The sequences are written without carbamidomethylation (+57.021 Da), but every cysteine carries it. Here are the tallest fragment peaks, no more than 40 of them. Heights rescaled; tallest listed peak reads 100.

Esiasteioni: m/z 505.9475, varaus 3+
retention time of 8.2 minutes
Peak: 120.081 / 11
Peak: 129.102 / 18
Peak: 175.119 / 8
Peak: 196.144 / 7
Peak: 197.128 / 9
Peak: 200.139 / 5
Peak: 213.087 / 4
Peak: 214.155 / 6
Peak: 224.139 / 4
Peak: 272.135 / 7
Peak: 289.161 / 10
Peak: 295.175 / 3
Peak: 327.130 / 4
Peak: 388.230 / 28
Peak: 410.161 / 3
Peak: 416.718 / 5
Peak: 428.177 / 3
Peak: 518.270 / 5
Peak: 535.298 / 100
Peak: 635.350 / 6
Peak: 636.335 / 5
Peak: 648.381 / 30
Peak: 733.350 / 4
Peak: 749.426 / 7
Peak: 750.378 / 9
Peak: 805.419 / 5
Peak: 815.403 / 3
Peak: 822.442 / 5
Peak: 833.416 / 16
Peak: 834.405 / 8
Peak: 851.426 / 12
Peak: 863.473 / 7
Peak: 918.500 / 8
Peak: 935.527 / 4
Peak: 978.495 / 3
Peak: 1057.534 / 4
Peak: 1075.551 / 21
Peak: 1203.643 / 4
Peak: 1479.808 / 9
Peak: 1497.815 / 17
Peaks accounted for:
y1: 175.12
y2: 289.16
y3: 388.23
y4: 535.30
y5: 648.38
y6: 749.43
y7: 863.47
y8: 978.50
y9: 1075.55
y10: 1203.64
y2-17: 272.14
y4-17: 518.27
y9-18: 1057.53
b2-18: 224.14
b3-18: 295.18
b6-18: 635.35
b6-17: 636.34
b7-17: 750.38
b8-17: 851.43
a2: 214.16
internal AK: 200.14
internal PD: 213.09
internal PDN: 327.13
internal PDNT: 428.18
imm F: 120.08
Best candidate: QLAKPDNTLFVNR
Estimated probability: 99%
Elemental formula: C67H110N20O20
Backbone bonds with an ion: 10 of 12
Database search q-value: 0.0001
Neutral mass: 1514.821 Da
Residues the ladder does not order: Q1-A3

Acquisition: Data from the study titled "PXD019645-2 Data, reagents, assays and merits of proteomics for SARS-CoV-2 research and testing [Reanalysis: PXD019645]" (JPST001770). The protease here was trypsin. Data were collected on Orbitrap Fusion Lumos.